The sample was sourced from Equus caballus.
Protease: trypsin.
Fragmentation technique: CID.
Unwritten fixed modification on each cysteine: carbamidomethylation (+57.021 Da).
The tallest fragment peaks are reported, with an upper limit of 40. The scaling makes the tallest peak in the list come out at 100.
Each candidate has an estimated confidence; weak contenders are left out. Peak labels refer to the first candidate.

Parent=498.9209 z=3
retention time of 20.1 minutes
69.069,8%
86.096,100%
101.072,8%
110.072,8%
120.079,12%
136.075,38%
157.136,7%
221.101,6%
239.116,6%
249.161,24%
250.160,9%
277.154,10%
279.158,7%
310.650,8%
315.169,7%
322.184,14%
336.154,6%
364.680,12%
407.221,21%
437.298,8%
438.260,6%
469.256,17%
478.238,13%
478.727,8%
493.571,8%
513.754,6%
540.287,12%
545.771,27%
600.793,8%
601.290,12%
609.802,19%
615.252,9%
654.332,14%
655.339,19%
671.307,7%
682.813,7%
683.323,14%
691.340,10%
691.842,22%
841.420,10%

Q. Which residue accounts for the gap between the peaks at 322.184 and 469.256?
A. The spacing comes out at 147.072. That corresponds to phenylalanine (F), residue mass 147.068.

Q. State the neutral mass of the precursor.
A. Multiplying (m/z − 1.00728) by 3 gives a neutral mass of 1493.741 Da.

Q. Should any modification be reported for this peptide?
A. No, none.

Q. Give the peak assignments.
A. 86.10 = imm L/I, 101.07 = imm Q, 110.07 = imm H, 120.08 = imm F, 136.08 = imm Y, 249.16 = a(2), 277.15 = b(2), 322.18 = y(2), 469.26 = y(3), 478.24 = b(8)^2, 513.75 = b(9)^2, 540.29 = y(4), 545.77 = y(9)^2, 600.79 = y(10)-H2O^2, 601.29 = y(10)-NH3^2, 609.80 = y(10)^2, 654.33 = y(5), 671.31 = b(5), 682.81 = y(11)-NH3^2, 691.34 = y(11)^2, 841.42 = b(7)

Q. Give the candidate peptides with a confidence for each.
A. IYQHEGINAFFR
Confidence: 99%

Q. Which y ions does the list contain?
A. y2, y3, y4, y5, y9, y10 and y11.

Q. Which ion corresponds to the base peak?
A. Assignment for m/z 86.096: imm L/I, i.e. the immonium ion of leucine or isoleucine.